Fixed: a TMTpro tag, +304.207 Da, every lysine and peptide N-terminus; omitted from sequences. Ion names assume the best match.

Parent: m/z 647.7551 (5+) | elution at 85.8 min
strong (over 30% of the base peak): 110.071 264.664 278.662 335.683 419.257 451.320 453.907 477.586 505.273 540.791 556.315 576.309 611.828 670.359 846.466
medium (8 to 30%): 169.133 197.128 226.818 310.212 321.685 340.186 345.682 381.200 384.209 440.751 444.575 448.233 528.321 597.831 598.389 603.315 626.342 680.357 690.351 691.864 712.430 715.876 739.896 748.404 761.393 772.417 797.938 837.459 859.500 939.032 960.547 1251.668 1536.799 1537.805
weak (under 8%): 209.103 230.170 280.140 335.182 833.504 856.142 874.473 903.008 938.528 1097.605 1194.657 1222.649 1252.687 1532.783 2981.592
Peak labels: 110.071 immonium H, 169.133 internal-PV-CO, 197.128 internal-PV, 209.103 internal-AH, 278.662 b3^2+, 280.140 internal-AAH, 310.212 internal-IPV, 335.683 b4^2+, 340.186 internal-PLE, 384.209 b5^2+, 419.257 b2, 440.751 b6^2+, 451.320 y1, 453.907 b11^3+, 477.586 b12^3+, 505.273 b7^2+, 528.321 a3, 540.791 b8^2+, 556.315 b3, 576.309 b9^2+, 597.831 y7^2+, 598.389 y2, 603.315 b10-NH3^2+, 611.828 b10^2+, 626.342 y8^2+, 670.359 b4, 680.357 b11^2+, 691.864 y9^2+, 712.430 y3, 715.876 b12^2+, 739.896 y10-NH3^2+, 748.404 y10^2+, 772.417 b13^2+, 797.938 y11^2+, 837.459 y12-H2O^2+, 846.466 y12^2+, 859.500 y4, 903.008 y13^2+, 938.528 y14^2+, 939.032 y14^2+ M+1, 960.547 y5, 1097.605 y6, 1194.657 y7, 1222.649 b10, 1251.668 y8
First choice: GGHNPLEAAAHAIPVLMGPHTFNFK - near certain, 99%
Error: -0.8 ppm | Intensity explained: 84% | Backbone bonds with an ion: 23 of 24 | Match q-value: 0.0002

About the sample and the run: Protease for the digest: trypsin. MS used: Orbitrap Fusion Lumos.